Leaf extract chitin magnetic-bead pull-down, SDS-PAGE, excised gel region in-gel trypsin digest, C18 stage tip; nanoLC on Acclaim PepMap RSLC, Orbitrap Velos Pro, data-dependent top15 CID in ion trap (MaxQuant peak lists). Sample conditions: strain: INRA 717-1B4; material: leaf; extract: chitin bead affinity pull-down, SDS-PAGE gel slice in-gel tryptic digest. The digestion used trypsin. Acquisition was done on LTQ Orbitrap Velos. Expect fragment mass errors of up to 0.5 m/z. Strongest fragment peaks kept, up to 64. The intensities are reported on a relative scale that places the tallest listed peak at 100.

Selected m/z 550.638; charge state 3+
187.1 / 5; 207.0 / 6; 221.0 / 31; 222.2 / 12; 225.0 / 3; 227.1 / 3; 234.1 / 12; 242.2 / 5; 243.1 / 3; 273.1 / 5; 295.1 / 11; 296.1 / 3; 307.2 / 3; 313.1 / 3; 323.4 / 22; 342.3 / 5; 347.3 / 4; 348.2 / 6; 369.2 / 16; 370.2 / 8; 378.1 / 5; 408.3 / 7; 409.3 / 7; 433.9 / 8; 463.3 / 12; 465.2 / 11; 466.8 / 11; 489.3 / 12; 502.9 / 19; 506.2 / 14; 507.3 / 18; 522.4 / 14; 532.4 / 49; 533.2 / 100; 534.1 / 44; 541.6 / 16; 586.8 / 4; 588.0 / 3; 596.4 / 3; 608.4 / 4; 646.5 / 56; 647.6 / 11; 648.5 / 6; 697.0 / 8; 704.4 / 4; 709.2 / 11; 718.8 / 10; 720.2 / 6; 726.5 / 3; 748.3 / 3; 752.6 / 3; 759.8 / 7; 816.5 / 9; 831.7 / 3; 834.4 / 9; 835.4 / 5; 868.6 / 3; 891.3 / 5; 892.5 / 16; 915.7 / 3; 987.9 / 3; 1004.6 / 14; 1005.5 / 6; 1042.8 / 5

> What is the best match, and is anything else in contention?
LTYETPEGLVSLLSK (confidence 99%)

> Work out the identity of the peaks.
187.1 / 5 a2; 207.0 / 6 ?; 221.0 / 31 ?; 222.2 / 12 ?; 225.0 / 3 ?; 227.1 / 3 ?; 234.1 / 12 y2; 242.2 / 5 ?; 243.1 / 3 ?; 273.1 / 5 ?; 295.1 / 11 ?; 296.1 / 3 ?; 307.2 / 3 ?; 313.1 / 3 ?; 323.4 / 22 ?; 342.3 / 5 ?; 347.3 / 4 y3; 348.2 / 6 ?; 369.2 / 16 ?; 370.2 / 8 ?; 378.1 / 5 b3; 408.3 / 7 ?; 409.3 / 7 ?; 433.9 / 8 ?; 463.3 / 12 ?; 465.2 / 11 ?; 466.8 / 11 ?; 489.3 / 12 b4-H2O; 502.9 / 19 b9(2+); 506.2 / 14 ?; 507.3 / 18 b4; 522.4 / 14 ?; 532.4 / 49 ?; 533.2 / 100 ?; 534.1 / 44 ?; 541.6 / 16 ?; 586.8 / 4 ?; 588.0 / 3 ?; 596.4 / 3 ?; 608.4 / 4 b5; 646.5 / 56 y6; 647.6 / 11 y6 13C; 648.5 / 6 ?; 697.0 / 8 ?; 704.4 / 4 ?; 709.2 / 11 b13(2+); 718.8 / 10 y13(2+); 720.2 / 6 ?; 726.5 / 3 ?; 748.3 / 3 ?; 752.6 / 3 b14(2+); 759.8 / 7 ?; 816.5 / 9 y8 or b7-H2O; 831.7 / 3 ?; 834.4 / 9 b7; 835.4 / 5 b7 13C; 868.6 / 3 ?; 891.3 / 5 b8; 892.5 / 16 ?; 915.7 / 3 ?; 987.9 / 3 ?; 1004.6 / 14 b9; 1005.5 / 6 b9 13C; 1042.8 / 5 y10